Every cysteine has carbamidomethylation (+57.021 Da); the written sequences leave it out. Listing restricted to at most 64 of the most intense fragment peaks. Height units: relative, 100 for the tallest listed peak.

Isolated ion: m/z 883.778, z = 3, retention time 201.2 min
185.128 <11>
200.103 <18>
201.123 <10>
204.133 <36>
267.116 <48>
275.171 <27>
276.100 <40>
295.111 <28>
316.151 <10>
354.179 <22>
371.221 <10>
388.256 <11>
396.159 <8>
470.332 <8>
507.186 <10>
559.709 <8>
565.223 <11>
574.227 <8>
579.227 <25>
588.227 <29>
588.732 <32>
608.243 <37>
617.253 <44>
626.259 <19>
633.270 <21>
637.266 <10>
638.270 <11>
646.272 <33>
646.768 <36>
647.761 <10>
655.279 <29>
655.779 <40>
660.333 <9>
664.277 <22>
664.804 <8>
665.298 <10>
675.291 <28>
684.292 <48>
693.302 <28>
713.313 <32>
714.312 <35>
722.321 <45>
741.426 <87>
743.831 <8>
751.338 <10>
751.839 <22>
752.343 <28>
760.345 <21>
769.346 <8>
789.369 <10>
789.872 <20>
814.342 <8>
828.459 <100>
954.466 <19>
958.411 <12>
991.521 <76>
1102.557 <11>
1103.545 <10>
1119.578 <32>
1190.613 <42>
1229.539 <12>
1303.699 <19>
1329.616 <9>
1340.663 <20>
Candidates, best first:
* MYTSSVYGSLASVLAQYSPQQLAGK - fairly high, 90%
Cleavages seen: 11 of 24; Protein: Hydroxymethylglutaryl-CoA synthase, cytoplasmic (HMGCS1, Q01581); Measured neutral mass: 2648.312 Da
Fragment annotation:
828.459 → y8
741.426 → y7
991.521 → y9
267.116 → a2
1190.613 → y11
204.133 → y2
1119.578 → y10
295.111 → b2
275.171 → y3
354.179 → internal-PQQ
1303.699 → y12
1229.539 → b12-H2O
1102.557 → y10-NH3
388.256 → y4
396.159 → b3
814.342 → b7-H2O

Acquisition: The biological material was derived from Homo sapiens. Sample conditions: material: cultured cells; medium: RPMI 1640 with 10% fetal calf serum. Fragmented using HCD.